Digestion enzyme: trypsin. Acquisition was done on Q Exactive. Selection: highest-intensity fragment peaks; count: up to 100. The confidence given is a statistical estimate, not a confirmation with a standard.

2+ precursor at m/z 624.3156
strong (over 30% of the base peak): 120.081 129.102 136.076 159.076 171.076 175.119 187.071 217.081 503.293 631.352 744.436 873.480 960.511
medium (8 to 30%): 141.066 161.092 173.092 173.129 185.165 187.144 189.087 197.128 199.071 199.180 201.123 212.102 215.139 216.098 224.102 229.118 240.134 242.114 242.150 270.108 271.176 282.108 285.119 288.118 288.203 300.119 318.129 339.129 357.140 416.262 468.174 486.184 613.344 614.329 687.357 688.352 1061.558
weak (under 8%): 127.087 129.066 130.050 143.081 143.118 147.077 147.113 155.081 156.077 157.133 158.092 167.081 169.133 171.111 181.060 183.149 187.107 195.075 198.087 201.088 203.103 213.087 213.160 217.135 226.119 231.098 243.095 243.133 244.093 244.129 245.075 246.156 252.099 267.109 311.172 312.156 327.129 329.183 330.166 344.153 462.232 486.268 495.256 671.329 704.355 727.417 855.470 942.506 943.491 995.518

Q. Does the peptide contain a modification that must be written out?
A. No, none to report.

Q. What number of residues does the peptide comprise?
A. 11 residues in total.

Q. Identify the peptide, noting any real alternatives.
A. DATSEIQSQLR - secure, 99%

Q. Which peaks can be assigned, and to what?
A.
int. AT-H2O	155.08
y1-NH3	158.09
a2	159.08
int. TS-CO	161.09
int. TS-H2O	171.08
int. AT	173.09
y1	175.12
b2	187.07
int. TS	189.09
int. QS-H2O	198.09
int. SE-H2O	199.07
int. EI-CO	215.14
int. QS	216.10
int. SE	217.08
int. IQ	242.15
int. EI	243.13
b3-H2O	270.11
y2-NH3	271.18
b3	288.12
y2	288.20
int. TSE-H2O	300.12
int. IQS-H2O	311.17
int. SEI-H2O	312.16
int. TSE	318.13
int. IQS	329.18
int. SEI	330.17
b4-H2O	357.14
y3	416.26
b5-H2O	486.18
y4-NH3	486.27
y4	503.29
y5-H2O	613.34
y5-NH3	614.33
y5	631.35
y6-NH3	727.42
y6	744.44
y7-H2O	855.47
y7	873.48
y8-H2O	942.51
y8-NH3	943.49
y8	960.51
y9	1061.56

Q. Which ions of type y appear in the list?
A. y1, y2, y3, y4, y5, y6, y7, y8 and y9.

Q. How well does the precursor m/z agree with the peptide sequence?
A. Error +1.0 ppm vs. calculated m/z 624.3149.